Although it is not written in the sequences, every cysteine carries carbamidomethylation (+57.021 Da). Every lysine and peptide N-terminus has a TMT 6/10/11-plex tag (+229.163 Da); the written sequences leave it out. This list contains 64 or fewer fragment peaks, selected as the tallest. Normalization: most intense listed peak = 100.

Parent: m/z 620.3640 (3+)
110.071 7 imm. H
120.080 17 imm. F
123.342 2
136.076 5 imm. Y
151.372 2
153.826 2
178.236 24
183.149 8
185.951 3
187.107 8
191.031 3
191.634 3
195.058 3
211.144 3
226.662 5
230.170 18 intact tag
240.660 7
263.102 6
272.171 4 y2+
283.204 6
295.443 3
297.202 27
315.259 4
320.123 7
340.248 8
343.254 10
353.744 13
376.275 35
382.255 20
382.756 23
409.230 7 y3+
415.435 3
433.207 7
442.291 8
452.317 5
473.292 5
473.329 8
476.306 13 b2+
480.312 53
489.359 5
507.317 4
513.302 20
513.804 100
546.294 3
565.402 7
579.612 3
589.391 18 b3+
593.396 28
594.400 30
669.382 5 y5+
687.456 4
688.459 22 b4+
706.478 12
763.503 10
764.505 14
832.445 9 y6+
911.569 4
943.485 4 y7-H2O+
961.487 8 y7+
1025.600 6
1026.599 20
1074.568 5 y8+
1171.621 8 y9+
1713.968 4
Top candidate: VFLVPLEYFLHPR
Probability correct: 99%
PTMs: only the fixed ones
Calculated mass: 1858.0708 Da
Mass error: -0.3 ppm
Intensity explained: 20%
Cleavages seen: 9 of 12
From protein: Nudix hydrolase domain-containing protein (NUDT7, A0ABI7WP96)
Protein's organism: Felis catus
Residues whose order the peaks leave open: V1-F2, F9-L10, P12-R13

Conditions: The analysed material came from Felis catus. The sample: material: kidney medulla. The digest was prepared with trypsin. The experiment used Orbitrap Fusion Lumos as its mass spectrometer.